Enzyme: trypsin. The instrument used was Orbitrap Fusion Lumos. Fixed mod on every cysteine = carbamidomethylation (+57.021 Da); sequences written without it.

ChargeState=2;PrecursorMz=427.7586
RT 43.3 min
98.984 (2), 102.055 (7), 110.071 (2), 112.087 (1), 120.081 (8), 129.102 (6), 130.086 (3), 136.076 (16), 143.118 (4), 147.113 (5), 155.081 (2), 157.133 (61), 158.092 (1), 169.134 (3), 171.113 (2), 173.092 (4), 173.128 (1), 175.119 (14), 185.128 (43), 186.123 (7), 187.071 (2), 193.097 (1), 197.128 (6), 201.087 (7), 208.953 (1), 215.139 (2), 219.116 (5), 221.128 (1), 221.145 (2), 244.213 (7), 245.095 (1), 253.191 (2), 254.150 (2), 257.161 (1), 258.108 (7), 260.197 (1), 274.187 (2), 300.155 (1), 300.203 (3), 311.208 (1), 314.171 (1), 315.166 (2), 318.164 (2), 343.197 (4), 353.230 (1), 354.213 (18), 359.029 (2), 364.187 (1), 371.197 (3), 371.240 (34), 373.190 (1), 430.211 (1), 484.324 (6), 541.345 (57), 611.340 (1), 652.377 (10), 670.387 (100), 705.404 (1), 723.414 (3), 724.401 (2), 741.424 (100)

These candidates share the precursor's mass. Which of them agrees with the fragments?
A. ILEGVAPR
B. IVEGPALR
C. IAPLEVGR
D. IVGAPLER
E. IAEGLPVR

Select E (IAEGLPVR).

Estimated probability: 0.99
Annotated peaks:
102.055	imm E
112.087	imm R-NH3
143.118	int. GL-CO
157.133	a2
158.092	y1-NH3
169.134	int. PV-CO
171.113	int. GL
173.092	int. AE-CO
175.119	y1
185.128	b2
187.071	int. EG
197.128	int. PV
201.087	int. AE
257.161	y2-NH3
258.108	int. AEG
274.187	y2
300.155	int. EGL
314.171	b3
343.197	a4
353.230	y3-H2O
354.213	y3-NH3
371.197	b4
371.240	y3
484.324	y4
541.345	y5
652.377	y6-H2O
670.387	y6
723.414	y7-H2O
724.401	y7-NH3
741.424	y7